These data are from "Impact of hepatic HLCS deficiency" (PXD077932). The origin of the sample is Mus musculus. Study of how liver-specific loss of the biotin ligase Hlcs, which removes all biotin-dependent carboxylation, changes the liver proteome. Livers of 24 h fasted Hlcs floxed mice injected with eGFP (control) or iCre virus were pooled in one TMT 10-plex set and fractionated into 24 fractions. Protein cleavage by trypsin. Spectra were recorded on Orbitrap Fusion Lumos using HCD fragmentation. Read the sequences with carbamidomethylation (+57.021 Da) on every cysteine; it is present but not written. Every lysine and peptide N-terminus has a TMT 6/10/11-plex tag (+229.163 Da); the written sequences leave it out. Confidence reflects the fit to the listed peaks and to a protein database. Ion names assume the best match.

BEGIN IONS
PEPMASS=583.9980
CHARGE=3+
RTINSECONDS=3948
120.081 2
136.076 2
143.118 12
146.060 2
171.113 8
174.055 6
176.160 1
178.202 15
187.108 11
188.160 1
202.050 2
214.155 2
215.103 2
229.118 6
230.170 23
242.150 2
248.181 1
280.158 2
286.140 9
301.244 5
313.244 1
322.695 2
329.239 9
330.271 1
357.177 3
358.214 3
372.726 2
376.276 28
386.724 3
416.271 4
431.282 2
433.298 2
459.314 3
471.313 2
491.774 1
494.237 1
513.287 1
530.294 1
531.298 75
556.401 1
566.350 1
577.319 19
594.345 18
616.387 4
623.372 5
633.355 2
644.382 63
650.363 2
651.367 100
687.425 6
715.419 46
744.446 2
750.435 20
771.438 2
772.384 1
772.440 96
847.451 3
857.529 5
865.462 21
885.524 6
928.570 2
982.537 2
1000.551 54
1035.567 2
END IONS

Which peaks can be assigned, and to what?
143.12 int. GL-CO
171.11 int. GL
187.11 int. DV-CO
215.10 int. DV
229.12 int. DL
230.17 tag ion
242.15 int. LAG
286.14 int. GLD
301.24 a(1)
329.24 b(1)
357.18 int. DLAG
376.28 y(1)
416.27 b(2)
513.29 b(3)-H2O
531.30 b(3)
577.32 y(2)-NH3
594.35 y(2)
616.39 a(4)
633.36 y(3)-H2O
644.38 b(4)
651.37 y(3)
687.43 a(5)
715.42 b(5)
744.45 a(6)
750.44 y(4)
772.44 b(6)
847.45 y(5)-H2O
857.53 a(7)
865.46 y(5)
885.52 b(7)
982.54 b(8)-H2O
1000.55 b(8)
1035.57 y(7)

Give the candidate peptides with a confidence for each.
VSDLAGLDVGW(diox)K
Assignment confidence: good

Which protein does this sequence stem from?
Peroxisomal bifunctional enzyme (Ehhadh, Q9DBM2), residues 516 to 527.

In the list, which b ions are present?
b1, b2, b3, b4, b5, b6, b7 and b8.

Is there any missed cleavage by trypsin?
The peptide contains none.